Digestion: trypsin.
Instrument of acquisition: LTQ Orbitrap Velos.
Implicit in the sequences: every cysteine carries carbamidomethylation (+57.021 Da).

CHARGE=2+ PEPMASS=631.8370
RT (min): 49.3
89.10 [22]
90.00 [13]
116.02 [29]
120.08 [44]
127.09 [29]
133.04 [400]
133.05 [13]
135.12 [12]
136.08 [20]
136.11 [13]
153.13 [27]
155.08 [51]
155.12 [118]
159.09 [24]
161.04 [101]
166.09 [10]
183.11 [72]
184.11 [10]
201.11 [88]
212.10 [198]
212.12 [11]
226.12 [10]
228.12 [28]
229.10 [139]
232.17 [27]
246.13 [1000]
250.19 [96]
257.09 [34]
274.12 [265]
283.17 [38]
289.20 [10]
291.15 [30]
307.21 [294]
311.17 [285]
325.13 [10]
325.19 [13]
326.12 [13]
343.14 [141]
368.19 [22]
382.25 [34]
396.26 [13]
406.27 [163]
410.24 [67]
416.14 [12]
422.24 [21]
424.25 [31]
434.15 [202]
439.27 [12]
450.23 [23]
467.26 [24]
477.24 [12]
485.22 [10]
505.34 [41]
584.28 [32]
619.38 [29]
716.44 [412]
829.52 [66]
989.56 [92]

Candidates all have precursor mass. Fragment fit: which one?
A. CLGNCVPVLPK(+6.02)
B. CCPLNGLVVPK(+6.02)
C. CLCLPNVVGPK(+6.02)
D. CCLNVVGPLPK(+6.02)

CLCLPNVVGPK(+6.02), option C. b and y ion matches: 4 for A, 2 for B, 11 for C and 4 for D.

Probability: 0.99
Peak annotations:
| m/z | ion |
|---|---|
| 127.09 | int(GP-CO) |
| 133.04 | a1 |
| 135.12 | y1-H2O |
| 136.11 | y1-NH3 |
| 153.13 | y1 |
| 155.08 | int(GP) |
| 184.11 | int(PN-CO) |
| 212.10 | int(PN) |
| 232.17 | y2-H2O |
| 246.13 | a2 |
| 250.19 | y2 |
| 274.12 | b2 |
| 289.20 | y3-H2O |
| 307.21 | y3 |
| 311.17 | int(PNV) |
| 325.19 | int(LPN) |
| 406.27 | y4 |
| 410.24 | int(PNVV) |
| 416.14 | b3-H2O |
| 424.25 | int(LPNV) |
| 434.15 | b3 |
| 467.26 | int(PNVVG) |
| 485.22 | int(CLPN) |
| 505.34 | y5 |
| 619.38 | y6 |
| 716.44 | y7 |
| 829.52 | y8 |
| 989.56 | y9 |